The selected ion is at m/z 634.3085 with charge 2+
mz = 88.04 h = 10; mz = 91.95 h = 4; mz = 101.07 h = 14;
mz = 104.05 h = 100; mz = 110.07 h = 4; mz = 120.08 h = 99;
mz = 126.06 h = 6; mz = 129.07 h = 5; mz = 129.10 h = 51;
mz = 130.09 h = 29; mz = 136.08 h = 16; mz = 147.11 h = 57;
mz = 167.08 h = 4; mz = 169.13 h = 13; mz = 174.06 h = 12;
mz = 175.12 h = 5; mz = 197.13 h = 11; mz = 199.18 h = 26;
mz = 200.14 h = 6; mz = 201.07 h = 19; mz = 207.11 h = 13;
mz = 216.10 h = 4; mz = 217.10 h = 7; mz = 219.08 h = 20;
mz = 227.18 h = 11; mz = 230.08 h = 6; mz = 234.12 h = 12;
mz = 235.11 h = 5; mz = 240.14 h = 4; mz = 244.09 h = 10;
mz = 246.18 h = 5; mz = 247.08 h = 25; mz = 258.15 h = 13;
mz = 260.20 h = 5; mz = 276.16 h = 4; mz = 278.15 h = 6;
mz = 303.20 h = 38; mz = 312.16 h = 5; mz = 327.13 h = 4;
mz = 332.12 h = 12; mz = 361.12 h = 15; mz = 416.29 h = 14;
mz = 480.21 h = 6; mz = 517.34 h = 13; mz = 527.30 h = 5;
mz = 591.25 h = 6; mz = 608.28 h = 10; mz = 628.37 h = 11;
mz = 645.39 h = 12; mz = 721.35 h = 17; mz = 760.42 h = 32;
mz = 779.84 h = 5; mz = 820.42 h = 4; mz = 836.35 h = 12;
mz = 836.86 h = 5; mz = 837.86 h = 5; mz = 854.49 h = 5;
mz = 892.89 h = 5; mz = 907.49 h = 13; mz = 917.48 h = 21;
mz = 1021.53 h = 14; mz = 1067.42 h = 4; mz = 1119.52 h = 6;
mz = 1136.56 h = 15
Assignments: [(147.11, "y1 +K"), (246.18, "y2 +V"), (303.20, "y3 +G"), (416.29, "y4 +I"), (517.34, "y5 +T"), (645.39, "y6 +Q"), (760.42, "y7 +D"), (907.49, "y8 +F"), (1021.53, "y9 +N"), (1136.56, "y10 +D"), (247.08, "b2 +MD"), (361.12, "b3 +N"), (129.10, "y1-H2O"), (130.09, "y1-NH3"), (628.37, "y6-NH3"), (1119.52, "y10-NH3"), (219.08, "a2"), (216.10, "internal DQ-CO"), (230.08, "internal DN"), (244.09, "internal DQ"), (88.04, "immonium D"), (101.07, "immonium Q"), (104.05, "immonium M"), (120.08, "immonium F")]
Ranking:
1) MDNFDQTIGVK, probability 0.99
Precursor error: +8.7 ppm | Intensity explained: 64% | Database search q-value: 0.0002 | Protein match: 60 kDa heat shock protein, mitochondrial (hspA, Q54J97) | Measured neutral mass: 1266.602 Da | Order not fixed by the main ion series: none

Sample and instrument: The sample analysed here came from Dictyostelium discoideum. The digesting enzyme was trypsin. How were the spectra acquired? On Q Exactive, using HCD.